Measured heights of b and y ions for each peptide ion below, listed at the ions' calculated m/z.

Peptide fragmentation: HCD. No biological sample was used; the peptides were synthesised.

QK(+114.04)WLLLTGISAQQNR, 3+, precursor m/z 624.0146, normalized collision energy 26
'175.119','3' = y1+
'273.143','3' = y4++
'289.162','5' = y2+
'308.662','1' = y5++
'352.178','10' = y6++
'392.229','3' = b5++
'408.720','5' = y7++
'417.220','12' = y3+
'437.230','5' = y8++
'448.771','6' = b6++
'487.754','10' = y9++
'499.295','4' = b7++
'527.806','11' = b8++
'544.296','2' = y10++
'545.279','29' = y4+
'584.348','5' = b9++
'616.316','36' = y5+
'627.864','6' = b10++
'670.367','3' = b4+
'703.348','100' = y6+
'727.412','2' = b12++
'783.451','16' = b5+
'816.432','12' = y7+
'873.454','29' = y8+
'896.535','14' = b6+
'974.501','19' = y9+
'997.583','6' = b7+
'1054.604','25' = b8+
'1087.585','2' = y10+
'1167.688','3' = b9+

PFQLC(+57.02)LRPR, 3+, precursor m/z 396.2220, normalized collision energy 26
'245.128','4' = b2+
'272.172','3' = y2+
'351.197','1' = y5++
'373.187','2' = b3+
'407.739','10' = y6++
'471.769','49' = y7++
'545.303','100' = y8++
'701.388','1' = y5+

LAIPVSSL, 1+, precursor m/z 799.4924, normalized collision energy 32
'132.102','2' = y1+
'185.128','8' = b2+
'219.134','3' = y2+
'298.213','4' = b3+
'306.166','17' = y3+
'395.265','5' = b4+
'405.234','3' = y4+
'494.334','2' = b5+
'502.287','100' = y5+
'581.366','1' = b6+
'615.371','8' = y6+
'668.398','1' = b7+

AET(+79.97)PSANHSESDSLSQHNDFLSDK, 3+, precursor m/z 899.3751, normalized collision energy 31
'147.113','34' = y1+
'201.087','33' = b2+
'262.140','33' = y2+
'349.172','79' = y3+
'382.101','48' = b3+
'462.256','28' = y4+
'488.230','33' = y8++
'552.259','19' = y9++
'595.775','43' = y10++
'609.324','43' = y5+
'695.833','50' = y12++
'724.351','16' = y6+
'838.394','79' = y7+
'861.384','22' = y15++
'904.900','34' = y16++
'973.430','55' = y17++
'975.453','97' = y8+
'1030.451','24' = y18++
'1065.970','33' = y19++
'1103.512','33' = y9+
'1109.486','38' = y20++
'1158.012','100' = y21++
'1190.544','72' = y10+
'1505.687','17' = y13+